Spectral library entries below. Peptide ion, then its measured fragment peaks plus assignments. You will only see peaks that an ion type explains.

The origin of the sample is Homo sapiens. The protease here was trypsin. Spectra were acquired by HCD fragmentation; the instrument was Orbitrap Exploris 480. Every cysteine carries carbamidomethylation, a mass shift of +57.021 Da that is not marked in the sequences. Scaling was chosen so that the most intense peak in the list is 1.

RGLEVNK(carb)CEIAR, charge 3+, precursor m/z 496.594
133.04=0.151 "imm. C(cam)"
175.12=0.220 "y1"
246.15=0.252 "y2"
324.66=0.099 "y5(2+)"
327.21=0.142 "b3"
359.24=0.425 "y3"
412.22=0.209 "b7-NH3(2+)"
456.25=0.708 "b4"
470.27=0.139 "y4-H2O"
488.28=0.771 "y4"
527.33=0.248 "a5"
555.32=0.493 "b5"
648.31=1.000 "y5"
652.34=0.113 "b6-NH3"
669.37=0.556 "b6"
802.38=0.200 "y6-NH3"
823.44=0.281 "b7-NH3"
916.42=0.105 "y7-NH3"
Assignment confidence: 90%